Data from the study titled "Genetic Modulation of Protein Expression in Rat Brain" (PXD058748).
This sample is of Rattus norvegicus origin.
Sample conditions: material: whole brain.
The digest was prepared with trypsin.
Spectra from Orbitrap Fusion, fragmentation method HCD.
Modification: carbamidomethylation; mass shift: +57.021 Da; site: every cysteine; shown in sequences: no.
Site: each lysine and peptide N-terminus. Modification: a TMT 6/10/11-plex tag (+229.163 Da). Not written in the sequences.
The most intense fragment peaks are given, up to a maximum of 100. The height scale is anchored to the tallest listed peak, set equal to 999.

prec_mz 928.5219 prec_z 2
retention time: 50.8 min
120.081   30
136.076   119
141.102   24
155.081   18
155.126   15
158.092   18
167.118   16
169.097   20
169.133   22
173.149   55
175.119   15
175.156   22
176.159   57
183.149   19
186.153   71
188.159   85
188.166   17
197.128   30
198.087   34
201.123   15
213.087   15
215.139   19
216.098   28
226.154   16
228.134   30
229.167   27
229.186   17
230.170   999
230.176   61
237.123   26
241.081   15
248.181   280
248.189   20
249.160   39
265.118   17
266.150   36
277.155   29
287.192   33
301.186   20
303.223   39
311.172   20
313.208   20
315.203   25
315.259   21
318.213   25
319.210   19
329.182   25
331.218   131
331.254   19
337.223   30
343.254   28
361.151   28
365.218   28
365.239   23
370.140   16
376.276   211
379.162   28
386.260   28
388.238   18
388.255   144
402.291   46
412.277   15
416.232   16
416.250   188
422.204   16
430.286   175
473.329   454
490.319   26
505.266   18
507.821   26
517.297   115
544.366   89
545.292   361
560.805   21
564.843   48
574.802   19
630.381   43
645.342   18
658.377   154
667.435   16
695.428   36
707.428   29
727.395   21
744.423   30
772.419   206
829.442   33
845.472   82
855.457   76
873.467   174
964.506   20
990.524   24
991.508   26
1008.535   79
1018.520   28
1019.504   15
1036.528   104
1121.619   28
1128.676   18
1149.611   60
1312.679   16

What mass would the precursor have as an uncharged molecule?
By the relation M = (m/z − 1.00728) × 2, M is 1855.029 Da.

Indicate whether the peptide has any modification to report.
No modifications to list.

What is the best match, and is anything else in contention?
- WELNTYLYAPK, probability 99%

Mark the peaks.
376.276,y_1
473.329,y_2
544.366,y_3
707.428,y_4
416.250,b_1
545.292,b_2
658.377,b_3
772.419,b_4
873.467,b_5
1036.528,b_6
1149.611,b_7
1312.679,b_8
855.457,b_5-H2O
1018.520,b_6-H2O
1019.504,b_6-NH3
388.255,a_1
517.297,a_2
630.381,a_3
744.423,a_4
845.472,a_5
1008.535,a_6
1121.619,a_7
141.102,int AP-CO
169.097,int AP
198.087,int NT-H2O
216.098,int NT
228.134,int LN
237.123,int TY-CO
249.160,int YL-CO
265.118,int TY
277.155,int YL
311.172,int LNT-H2O
329.182,int LNT
361.151,int NTY-H2O
379.162,int NTY
136.076,imm(Y)
230.170,intact tag

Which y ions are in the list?
y1, y2, y3 and y4.